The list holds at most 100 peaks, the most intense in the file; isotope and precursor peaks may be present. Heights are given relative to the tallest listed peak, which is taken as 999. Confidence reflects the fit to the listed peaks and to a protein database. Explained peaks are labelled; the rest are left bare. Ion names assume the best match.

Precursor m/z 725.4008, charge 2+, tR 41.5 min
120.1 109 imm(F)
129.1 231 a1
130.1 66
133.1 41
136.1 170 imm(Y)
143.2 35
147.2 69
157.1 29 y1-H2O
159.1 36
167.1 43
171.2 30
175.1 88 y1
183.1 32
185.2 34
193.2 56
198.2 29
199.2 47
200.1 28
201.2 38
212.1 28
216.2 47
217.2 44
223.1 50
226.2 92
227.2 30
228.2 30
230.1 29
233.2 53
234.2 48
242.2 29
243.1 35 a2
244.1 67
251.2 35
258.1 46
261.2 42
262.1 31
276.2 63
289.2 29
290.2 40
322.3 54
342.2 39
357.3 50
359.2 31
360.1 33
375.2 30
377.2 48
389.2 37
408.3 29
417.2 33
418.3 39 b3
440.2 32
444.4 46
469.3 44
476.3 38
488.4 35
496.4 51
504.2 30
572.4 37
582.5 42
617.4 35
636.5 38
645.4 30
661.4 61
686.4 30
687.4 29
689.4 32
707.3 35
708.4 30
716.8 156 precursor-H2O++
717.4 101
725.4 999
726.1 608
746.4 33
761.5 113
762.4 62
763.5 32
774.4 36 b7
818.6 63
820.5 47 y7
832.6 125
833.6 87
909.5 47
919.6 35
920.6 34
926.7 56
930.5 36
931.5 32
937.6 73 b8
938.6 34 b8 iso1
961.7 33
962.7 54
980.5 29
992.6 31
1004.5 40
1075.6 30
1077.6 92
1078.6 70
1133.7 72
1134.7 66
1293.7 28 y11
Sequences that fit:
#1 RNFLVGSYPQLR (98%)
Modified residues: none | Mass error: -1.2 ppm | Backbone bonds with an ion: 6 of 11 | Protein: Uncharacterized protein (A0A913YK56) | Species: Exaiptasia diaphana

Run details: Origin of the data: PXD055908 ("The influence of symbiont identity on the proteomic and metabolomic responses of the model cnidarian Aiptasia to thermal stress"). In terms of species, the sample is from Exaiptasia diaphana. Sample conditions: material: host tissue fraction (symbionts removed). Proteins were subjected to digestion with trypsin. Spectra were recorded on Orbitrap Fusion Lumos using HCD fragmentation. Fragments were measured at unit resolution, so match them within 0.5 m/z.